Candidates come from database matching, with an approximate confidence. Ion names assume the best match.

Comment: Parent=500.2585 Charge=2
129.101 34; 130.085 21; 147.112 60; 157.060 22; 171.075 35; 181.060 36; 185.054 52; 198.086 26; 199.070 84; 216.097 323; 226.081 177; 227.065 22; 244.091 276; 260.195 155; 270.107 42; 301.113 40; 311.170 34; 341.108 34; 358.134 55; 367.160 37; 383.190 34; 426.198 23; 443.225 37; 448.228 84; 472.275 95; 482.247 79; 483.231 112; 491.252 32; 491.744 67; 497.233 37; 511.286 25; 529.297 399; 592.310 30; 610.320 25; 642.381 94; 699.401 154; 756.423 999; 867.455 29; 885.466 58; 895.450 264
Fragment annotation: 147.11 is y1 +K | 260.20 is y2 +L | 472.28 is y4 +PD | 529.30 is y5 +G | 642.38 is y6 +L | 699.40 is y7 +G | 756.42 is y8 +G | 885.47 is y9 +E | 244.09 is b2 +NE | 301.11 is b3 +G | 358.13 is b4 +G | 129.10 is y1-H2O | 130.09 is y1-NH3 | 511.29 is y5-H2O | 867.46 is y9-H2O | 226.08 is b2-H2O | 227.07 is b2-NH3 | 341.11 is b4-NH3 | 216.10 is a2 | 491.25 is prec-H2O(2+) | 491.74 is prec-NH3(2+) | 270.11 is int. GPD | 383.19 is int. LGPD
Ranking:
1. NEGGLGPDLK | 99%
Modified residues: none | Molecular formula: C42H70N12O16 | Precursor error: -0.8 ppm | From protein: thioredoxin-dependent peroxiredoxin (FGENESH: predicted gene_2.715, A0A0K3CAW1) | Location: 89-98 | Neutral mass: 998.502 Da | Order not fixed by the main ion series: P7-D8

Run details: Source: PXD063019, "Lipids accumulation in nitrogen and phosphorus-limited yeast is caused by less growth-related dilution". The study's record names Yarrowia lipolytica and Rhodotorula toruloides. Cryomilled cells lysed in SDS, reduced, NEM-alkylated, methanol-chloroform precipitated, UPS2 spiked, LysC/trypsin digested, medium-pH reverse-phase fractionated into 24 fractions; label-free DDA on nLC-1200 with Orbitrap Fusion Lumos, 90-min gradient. Conditions of this sample: strain: IFO0880; material: cells; method: label-free data-dependent acquisition, Orbitrap Fusion Lumos. Proteins were proteolysed with trypsin. Fragmentation method: HCD.